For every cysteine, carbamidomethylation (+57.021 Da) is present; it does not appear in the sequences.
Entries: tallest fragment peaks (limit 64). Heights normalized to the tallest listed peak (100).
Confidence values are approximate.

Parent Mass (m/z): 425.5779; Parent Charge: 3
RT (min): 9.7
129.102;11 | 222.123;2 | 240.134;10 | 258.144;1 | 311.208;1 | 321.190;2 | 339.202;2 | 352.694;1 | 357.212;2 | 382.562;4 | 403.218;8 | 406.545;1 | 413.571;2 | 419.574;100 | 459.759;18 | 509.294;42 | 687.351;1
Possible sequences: {"EKVLTSSARQR": "probable"}
Modifications: none; Chemical formula: C52H95N19O18; Mass error: +1.3 ppm; Backbone bonds with an ion: 5 of 10; Neutral mass: 1273.712 Da; Order not shown by the fragments: S6-R11
Explained peaks: 240.134 b2-H2O, 258.144 b2, 339.202 b3-H2O, 352.694 y6++, 357.212 b3, 382.562 y10+++, 403.218 y7++, 419.574 prec-H2O+++, 459.759 y8++, 509.294 y9++, 687.351 y6-NH3

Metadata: Protein digestion was performed with trypsin.